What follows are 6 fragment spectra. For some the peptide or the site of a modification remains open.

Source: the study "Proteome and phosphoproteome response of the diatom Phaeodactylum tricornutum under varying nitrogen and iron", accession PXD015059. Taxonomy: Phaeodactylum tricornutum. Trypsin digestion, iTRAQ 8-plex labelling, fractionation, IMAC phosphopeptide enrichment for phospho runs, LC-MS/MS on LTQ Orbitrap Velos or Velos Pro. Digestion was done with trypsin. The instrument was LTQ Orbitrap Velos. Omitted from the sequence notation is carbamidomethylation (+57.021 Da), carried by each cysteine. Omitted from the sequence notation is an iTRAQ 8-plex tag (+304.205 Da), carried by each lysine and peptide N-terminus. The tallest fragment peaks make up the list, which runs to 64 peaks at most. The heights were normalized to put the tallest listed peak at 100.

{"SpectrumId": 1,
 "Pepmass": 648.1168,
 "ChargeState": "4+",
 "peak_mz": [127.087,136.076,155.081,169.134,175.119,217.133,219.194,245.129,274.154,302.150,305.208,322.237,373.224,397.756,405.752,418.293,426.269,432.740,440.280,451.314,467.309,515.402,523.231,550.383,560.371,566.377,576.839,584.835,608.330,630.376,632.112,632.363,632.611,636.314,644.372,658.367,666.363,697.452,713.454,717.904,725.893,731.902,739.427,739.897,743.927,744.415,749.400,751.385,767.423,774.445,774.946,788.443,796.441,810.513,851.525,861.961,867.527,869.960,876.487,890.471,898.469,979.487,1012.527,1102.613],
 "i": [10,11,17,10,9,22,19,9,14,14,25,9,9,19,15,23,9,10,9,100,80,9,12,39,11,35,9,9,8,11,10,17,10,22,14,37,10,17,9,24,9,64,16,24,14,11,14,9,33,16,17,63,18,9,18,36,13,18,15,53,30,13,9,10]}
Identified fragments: 451.31 is y(1), 550.38 is y(2), 697.45 is y(3), 405.75 is y(4) 2+, 867.53 is y(5), 576.84 is b(9) 2+, 658.37 is b(10) 2+, 731.90 is b(11) 2+, 788.44 is b(12) 2+, 861.96 is b(13) 2+, 890.47 is b(14) 2+, 632.11 is parent-CH4SO 4+, 136.08 is Imm-Y, 632.36 is parent-CH4SO 4+ M+1, 632.61 is parent-CH4SO 4+ M+2
Best candidate: GLEIGLAHGYFLM[Oxidation]GP[Oxidation]FVK
Posterior probability: 0.65
Competing matches: anything else, probability 0.35
Observed mass: 2588.438 Da

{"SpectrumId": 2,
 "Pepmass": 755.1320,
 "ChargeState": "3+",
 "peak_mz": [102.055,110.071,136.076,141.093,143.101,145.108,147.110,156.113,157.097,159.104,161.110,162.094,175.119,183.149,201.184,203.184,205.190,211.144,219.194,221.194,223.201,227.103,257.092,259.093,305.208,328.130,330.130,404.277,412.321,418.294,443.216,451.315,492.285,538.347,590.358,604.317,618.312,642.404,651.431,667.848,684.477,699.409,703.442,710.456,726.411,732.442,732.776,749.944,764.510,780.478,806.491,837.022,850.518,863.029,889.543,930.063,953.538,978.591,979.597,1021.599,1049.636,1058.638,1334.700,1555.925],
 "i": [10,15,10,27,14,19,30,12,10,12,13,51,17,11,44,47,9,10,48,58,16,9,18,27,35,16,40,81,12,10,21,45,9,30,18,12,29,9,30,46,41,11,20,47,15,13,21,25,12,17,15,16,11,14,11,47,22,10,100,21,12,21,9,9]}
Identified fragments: 451.32 is y(1), 538.35 is y(2), 651.43 is y(3), 764.51 is y(4), 780.48 is y(8) 2+, 837.02 is y(9) 2+, 930.06 is y(10) 2+, 404.28 is b(1), 590.36 is b(2), 703.44 is b(3), 850.52 is b(4), 749.94 is b(7) 2+, 806.49 is b(8) 2+, 863.03 is b(9) 2+, 102.06 is Imm-E
Best candidate: VWLFKSEILSK with an M+1 precursor
Posterior probability: 0.99
Monoisotopic mass: 2261.3916 Da | Protein: Small ribosomal subunit protein uS3c (rps3, A0T0I5) | Observed mass: 2262.374 Da (M+1 peak)

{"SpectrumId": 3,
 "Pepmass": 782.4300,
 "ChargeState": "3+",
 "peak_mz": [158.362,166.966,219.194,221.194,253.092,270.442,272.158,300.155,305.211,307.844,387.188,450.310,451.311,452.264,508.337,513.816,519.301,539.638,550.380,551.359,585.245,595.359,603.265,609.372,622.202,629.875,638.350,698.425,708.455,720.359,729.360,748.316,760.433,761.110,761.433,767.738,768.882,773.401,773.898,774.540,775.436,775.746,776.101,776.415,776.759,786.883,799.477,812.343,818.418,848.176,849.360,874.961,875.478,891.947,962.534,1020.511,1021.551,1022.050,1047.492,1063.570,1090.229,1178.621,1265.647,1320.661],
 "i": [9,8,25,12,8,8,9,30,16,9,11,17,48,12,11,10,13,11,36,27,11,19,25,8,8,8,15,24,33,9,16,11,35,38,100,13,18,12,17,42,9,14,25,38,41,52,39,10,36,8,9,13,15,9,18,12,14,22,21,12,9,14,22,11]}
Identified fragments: 451.31 is y(1), 508.34 is y(2), 708.46 is y(4), 875.48 is b(5), 638.35 is b(9) 2+, 768.88 is b(11) 2+, 818.42 is b(12) 2+, 874.96 is b(13) 2+, 760.43 is parent-CH4SO 3+, 305.21 is intact tag
Best candidate: LREGDTIADM[Oxidation]NVLSGK with an M+2 precursor
Posterior probability: 0.75
Competing matches: anything else, probability 0.25
Observed mass: 2344.268 Da (M+2 peak)

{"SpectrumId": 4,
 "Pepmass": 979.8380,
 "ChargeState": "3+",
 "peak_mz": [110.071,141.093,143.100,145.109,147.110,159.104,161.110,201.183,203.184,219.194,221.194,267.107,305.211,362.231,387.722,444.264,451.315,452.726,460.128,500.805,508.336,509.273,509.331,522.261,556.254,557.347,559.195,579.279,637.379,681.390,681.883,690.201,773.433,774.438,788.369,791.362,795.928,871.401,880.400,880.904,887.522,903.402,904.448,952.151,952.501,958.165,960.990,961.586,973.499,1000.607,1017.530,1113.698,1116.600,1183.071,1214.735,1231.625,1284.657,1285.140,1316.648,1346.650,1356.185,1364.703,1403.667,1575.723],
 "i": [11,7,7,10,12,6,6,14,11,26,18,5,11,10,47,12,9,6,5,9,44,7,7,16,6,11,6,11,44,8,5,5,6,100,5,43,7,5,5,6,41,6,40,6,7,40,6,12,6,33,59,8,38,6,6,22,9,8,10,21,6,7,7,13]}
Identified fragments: 451.32 is y(1), 508.34 is y(2), 637.38 is y(3), 774.44 is y(4), 387.72 is y(4) 2+, 887.52 is y(5), 444.26 is y(5) 2+, 1000.61 is y(6), 500.81 is y(6) 2+, 1113.70 is y(7), 557.35 is y(7) 2+, 1214.74 is y(8), 681.39 is y(9) 2+, 795.93 is y(12) 2+, 362.23 is b(1), 522.26 is b(2), 579.28 is b(3), 791.36 is b(5), 904.45 is b(6), 1017.53 is b(7), 1116.60 is b(8), 1231.63 is b(9), 1346.65 is b(10), 1403.67 is b(11), 1575.72 is b(13), 958.17 is parent-CH4SO 3+, 973.50 is parent-H2O 3+, 267.11 is internal-HE, 110.07 is Imm-H, 305.21 is intact tag
Best candidate: GCGPDLIVDDGGDM[Oxidation]TLLIHEGK with an M+1 precursor
Posterior probability: 0.99
Monoisotopic mass: 2935.4881 Da | Protein: Adenosylhomocysteinase (PHATRDRAFT_18319, B7FT14) | Observed mass: 2936.492 Da (M+1 peak)

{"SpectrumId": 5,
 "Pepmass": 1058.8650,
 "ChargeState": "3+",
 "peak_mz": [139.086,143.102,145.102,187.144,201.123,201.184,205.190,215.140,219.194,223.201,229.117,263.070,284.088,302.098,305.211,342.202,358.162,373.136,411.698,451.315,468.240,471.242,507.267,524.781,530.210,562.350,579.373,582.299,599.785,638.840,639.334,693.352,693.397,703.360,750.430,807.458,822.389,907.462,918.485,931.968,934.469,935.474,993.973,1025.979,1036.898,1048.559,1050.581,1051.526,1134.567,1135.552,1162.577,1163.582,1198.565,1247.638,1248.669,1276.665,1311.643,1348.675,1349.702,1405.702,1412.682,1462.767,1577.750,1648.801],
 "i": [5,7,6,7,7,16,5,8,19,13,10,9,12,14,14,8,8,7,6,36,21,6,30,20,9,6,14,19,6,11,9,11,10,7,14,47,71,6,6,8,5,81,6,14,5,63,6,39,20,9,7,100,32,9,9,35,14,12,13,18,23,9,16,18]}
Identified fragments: 451.32 is y(1), 579.37 is y(2), 750.43 is y(4), 807.46 is y(5), 1051.53 is y(7), 1198.57 is y(8), 599.79 is y(8) 2+, 1311.64 is y(9), 1412.68 is y(10), 507.27 is b(2), 693.35 is b(3), 822.39 is b(4), 935.47 is b(5), 1048.56 is b(6), 1163.58 is b(7), 1276.67 is b(8), 1405.70 is b(9), 1577.75 is b(11), 1648.80 is b(12), 562.35 is y(2)-NH3, 918.49 is y(6)-H2O, 1134.57 is y(8)-CH4SO, 1247.64 is y(9)-CH4SO, 1248.67 is a(8), 187.14 is internal-LT-CO, 201.12 is internal-ID-CO, 215.14 is internal-LT, 229.12 is internal-ID, 263.07 is internal-M[Oxidation]D, 284.09 is internal-EGD-H2O, 302.10 is internal-EGD, 342.20 is internal-IID, 373.14 is internal-EGDA, 471.24 is internal-EIID, 305.21 is intact tag
Best candidate: SDWEIIDIEGDALTLM[Oxidation]DEGGNQK with an M+1 precursor
Posterior probability: 0.99
Monoisotopic mass: 3172.5695 Da | Protein: Eukaryotic translation initiation factor 5A (PHATRDRAFT_17954, B7FR46) | Observed mass: 3173.573 Da (M+1 peak)

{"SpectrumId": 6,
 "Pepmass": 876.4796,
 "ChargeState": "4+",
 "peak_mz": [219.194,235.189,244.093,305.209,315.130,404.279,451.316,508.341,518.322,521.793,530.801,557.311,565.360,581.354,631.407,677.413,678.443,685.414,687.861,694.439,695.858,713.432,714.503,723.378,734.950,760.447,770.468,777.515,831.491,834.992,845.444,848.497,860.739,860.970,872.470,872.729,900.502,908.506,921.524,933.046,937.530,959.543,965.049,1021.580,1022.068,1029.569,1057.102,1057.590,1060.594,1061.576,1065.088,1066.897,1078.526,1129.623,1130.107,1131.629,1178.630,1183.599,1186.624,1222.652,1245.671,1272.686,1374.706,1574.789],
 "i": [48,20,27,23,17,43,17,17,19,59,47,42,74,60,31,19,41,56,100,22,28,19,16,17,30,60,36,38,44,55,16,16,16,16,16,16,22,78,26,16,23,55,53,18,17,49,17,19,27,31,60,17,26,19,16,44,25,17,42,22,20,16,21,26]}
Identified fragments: 451.32 is y(1), 508.34 is y(2), 565.36 is y(3), 678.44 is y(4), 921.52 is y(6), 677.41 is y(7) 2+, 908.51 is y(11) 2+, 965.05 is y(12) 2+, 1029.57 is y(13) 2+, 1065.09 is y(14) 2+, 1129.62 is y(15) 2+, 1186.62 is y(16) 2+, 1272.69 is y(18) 2+, 404.28 is b(1), 518.32 is b(2), 631.41 is b(3), 760.45 is b(4), 831.49 is b(5), 959.54 is b(6), 1060.59 is b(7), 1131.63 is b(8), 1245.67 is b(9), 1374.71 is b(10), 1574.79 is b(12), 244.09 is internal-NE, 315.13 is internal-ANE, 305.21 is intact tag
Best candidate: VNLEAQTANEAELM[Dioxidation]EAVKNELGGK
Posterior probability: 0.80
Competing matches: anything else, probability 0.20
Observed mass: 3501.889 Da